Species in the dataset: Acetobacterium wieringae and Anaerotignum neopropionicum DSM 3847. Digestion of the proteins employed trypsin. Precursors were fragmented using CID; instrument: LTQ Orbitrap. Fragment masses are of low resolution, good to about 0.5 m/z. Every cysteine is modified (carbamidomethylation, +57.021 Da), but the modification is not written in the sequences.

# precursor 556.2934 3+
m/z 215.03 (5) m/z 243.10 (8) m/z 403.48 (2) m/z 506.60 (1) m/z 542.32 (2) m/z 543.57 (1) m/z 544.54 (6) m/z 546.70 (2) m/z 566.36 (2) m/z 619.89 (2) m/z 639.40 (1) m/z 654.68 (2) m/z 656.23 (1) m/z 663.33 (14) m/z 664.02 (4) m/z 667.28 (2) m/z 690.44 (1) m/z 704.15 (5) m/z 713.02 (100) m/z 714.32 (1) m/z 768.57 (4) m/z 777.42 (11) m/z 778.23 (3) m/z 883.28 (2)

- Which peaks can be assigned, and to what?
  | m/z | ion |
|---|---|
| 243.10 | b2+ |
| 542.32 | b10-H2O++ |
| 566.36 | y5+ |
| 663.33 | y12++ |
| 713.02 | y13++ |
| 777.42 | y14++ |
| 883.28 | y8+ |

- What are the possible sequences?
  {"LEVSNIKDTTYAANK": 0.99}

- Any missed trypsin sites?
  The enzyme failed to cut after K7, giving a count of 1.

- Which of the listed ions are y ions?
  y5, y8, y12, y13 and y14.